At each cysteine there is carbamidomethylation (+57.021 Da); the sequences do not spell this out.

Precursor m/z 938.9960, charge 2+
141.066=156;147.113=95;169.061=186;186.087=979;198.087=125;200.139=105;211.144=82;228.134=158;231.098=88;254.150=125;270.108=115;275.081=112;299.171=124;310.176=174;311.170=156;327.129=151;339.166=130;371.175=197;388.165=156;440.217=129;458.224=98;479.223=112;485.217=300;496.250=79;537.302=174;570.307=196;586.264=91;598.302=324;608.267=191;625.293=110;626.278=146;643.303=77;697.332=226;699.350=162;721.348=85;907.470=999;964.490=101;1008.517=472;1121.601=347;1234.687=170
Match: ANLGGTEILTPLCNIYK (99%)
Modifications: only the fixed ones
Chemical formula: C83H137N21O26S
Precursor mass error: +0.5 ppm
Bonds covered: 10 of 16
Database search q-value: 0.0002
From protein: von Willebrand factor A domain-containing protein 5A (Vwa5a, Q99KC8)
Order not shown by the fragments: A1-N2, G4-E7, P11-L12, N14-I15
Peak identities:
141.066=156 n/a;147.113=95 y1;169.061=186 b2-17;186.087=979 b2;198.087=125 n/a;200.139=105 int. NL-28;211.144=82 int. PL;228.134=158 int. NL;231.098=88 int. TE;254.150=125 n/a;270.108=115 n/a;275.081=112 int. CN;299.171=124 b3;310.176=174 y2;311.170=156 n/a;327.129=151 n/a;339.166=130 b4-17;371.175=197 int. PLC;388.165=156 int. LCN;440.217=129 n/a;458.224=98 n/a;479.223=112 n/a;485.217=300 int. PLCN;496.250=79 b6-18;537.302=174 y4;570.307=196 n/a;586.264=91 n/a;598.302=324 int. PLCNI;608.267=191 n/a;625.293=110 b7-18;626.278=146 b7-17;643.303=77 b7;697.332=226 y5;699.350=162 n/a;721.348=85 n/a;907.470=999 y7;964.490=101 n/a;1008.517=472 y8;1121.601=347 y9;1234.687=170 y10

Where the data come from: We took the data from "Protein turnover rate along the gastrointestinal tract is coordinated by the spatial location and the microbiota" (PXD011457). The sample was prepared from Mus musculus. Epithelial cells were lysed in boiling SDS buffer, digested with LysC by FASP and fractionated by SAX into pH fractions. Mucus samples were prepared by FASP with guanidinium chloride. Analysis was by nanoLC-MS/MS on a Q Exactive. Recorded for this sample: fraction: SAX fraction pH 11. Fragmented by HCD.